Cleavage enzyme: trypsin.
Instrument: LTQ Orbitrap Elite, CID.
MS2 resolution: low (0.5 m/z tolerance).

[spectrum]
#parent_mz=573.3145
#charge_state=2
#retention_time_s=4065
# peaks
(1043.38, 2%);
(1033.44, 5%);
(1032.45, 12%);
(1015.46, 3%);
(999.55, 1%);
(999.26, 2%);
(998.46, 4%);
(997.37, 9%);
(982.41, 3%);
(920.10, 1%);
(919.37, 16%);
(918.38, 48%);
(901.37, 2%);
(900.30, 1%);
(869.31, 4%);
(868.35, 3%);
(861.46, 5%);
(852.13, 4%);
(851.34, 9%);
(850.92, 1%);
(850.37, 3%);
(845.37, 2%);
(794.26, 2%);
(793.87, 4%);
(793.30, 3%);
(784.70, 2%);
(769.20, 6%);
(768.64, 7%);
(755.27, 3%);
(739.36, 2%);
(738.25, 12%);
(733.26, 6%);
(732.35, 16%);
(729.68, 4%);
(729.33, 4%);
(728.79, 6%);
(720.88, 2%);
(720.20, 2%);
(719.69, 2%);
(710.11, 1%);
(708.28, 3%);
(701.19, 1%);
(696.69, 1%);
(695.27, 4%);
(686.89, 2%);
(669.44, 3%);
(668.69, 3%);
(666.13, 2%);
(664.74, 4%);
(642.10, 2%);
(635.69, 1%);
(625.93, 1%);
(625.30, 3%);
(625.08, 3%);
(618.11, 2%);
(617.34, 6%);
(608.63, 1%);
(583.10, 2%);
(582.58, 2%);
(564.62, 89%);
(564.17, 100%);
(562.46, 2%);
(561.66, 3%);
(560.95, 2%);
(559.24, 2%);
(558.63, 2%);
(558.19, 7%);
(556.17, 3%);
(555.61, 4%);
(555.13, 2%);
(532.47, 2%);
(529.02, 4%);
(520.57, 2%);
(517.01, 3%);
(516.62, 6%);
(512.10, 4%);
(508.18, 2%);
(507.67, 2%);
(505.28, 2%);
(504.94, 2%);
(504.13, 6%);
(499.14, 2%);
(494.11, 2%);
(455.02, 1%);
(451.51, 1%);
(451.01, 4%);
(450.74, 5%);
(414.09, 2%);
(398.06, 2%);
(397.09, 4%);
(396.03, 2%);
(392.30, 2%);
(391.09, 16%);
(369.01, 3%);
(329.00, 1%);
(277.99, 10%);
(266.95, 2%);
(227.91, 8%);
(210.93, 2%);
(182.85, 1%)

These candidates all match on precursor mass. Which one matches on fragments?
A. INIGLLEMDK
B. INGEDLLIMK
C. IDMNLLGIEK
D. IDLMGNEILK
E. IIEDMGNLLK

B; INGEDLLIMK. In terms of matched b and y ions, the counts are 7 for A, 16 for B, 4 for C, 3 for D and 5 for E.

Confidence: 99%
Fragment assignments: precursor-H2O 2+ at 564.17; y8 at 918.38; y8 isotope at 919.37; y6 at 732.35; y3 at 391.09; y9 at 1032.45; b7-NH3 at 738.25; y2 at 277.99; b8-NH3 at 851.34; y4 at 504.13; y5 at 617.34; y6 isotope at 733.26; y9 isotope at 1033.44; y7 at 861.46; b4-NH3 at 397.09; b5-NH3 at 512.10; b8 at 868.35; b7 at 755.27; b6-NH3 at 625.08; b9-NH3 at 982.41; b8-H2O at 850.37; y9-NH3 at 1015.46; b3-H2O at 266.95; b4-H2O at 396.03; b7-NH3 isotope at 739.36; y4 isotope at 504.94